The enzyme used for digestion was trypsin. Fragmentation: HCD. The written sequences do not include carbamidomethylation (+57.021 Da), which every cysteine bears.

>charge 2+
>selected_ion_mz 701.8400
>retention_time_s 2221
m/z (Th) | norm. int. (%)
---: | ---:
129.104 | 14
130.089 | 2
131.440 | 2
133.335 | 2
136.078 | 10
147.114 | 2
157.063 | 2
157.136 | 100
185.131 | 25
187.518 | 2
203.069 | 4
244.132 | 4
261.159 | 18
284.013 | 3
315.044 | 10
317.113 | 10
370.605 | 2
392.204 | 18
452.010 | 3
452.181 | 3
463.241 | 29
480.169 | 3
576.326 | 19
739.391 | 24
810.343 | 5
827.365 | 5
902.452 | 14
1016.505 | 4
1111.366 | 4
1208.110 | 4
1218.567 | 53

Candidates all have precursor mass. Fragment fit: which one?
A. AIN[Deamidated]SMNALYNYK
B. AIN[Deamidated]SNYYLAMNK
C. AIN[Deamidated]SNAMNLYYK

It is B, AIN[Deamidated]SNYYLAMNK. Matched b and y fragment ions: 4 for A, 10 for B and 5 for C.

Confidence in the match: 0.95
Peak annotations: y1-18 129.104, y1-17 130.089, immonium Y 136.078, y1 147.114, a2 157.136, b2 185.131, internal-N[Deamidated]S 203.069, y2-17 244.132, y2 261.159, internal-N[Deamidated]SN 317.113, y3 392.204, y4 463.241, y5 576.326, y6 739.391, b7-17 810.343, b7 827.365, y7 902.452, y8 1016.505, y10 1218.567